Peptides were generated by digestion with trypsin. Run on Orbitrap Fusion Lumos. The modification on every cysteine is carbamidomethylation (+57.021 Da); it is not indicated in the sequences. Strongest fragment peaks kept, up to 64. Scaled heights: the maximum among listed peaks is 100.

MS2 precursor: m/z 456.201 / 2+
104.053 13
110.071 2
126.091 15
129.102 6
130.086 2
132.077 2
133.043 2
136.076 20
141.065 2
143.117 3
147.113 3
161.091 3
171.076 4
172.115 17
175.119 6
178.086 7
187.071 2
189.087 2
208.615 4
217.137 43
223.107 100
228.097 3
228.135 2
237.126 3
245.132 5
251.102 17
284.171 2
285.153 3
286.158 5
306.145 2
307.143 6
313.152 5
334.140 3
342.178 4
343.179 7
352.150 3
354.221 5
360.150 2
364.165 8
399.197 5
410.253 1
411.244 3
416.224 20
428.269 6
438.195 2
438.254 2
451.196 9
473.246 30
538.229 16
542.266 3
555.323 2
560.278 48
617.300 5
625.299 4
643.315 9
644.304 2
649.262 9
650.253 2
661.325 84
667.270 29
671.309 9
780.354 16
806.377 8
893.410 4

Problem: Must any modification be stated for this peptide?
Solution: No, there is none to report.

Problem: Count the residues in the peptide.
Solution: 8 residues in total.

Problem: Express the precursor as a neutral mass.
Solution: Applying (m/z − 1.00728) × 2 yields 910.387 Da.

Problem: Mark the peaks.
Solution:
mz,ion
104.05,immonium M
129.10,y1-H2O
130.09,y1-NH3
133.04,immonium C(cam)
147.11,y1
217.14,a2
245.13,b2
307.14,y2
334.14,y6++
364.17,y3
451.20,y4
538.23,y5
649.26,y6-H2O
667.27,y6
780.35,y7

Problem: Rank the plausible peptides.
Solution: {"MLESSGCK": "firm"}

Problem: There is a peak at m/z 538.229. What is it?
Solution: The ion y5 accounts for m/z 538.229: the last 5 residues (SSGCK), charge 1+.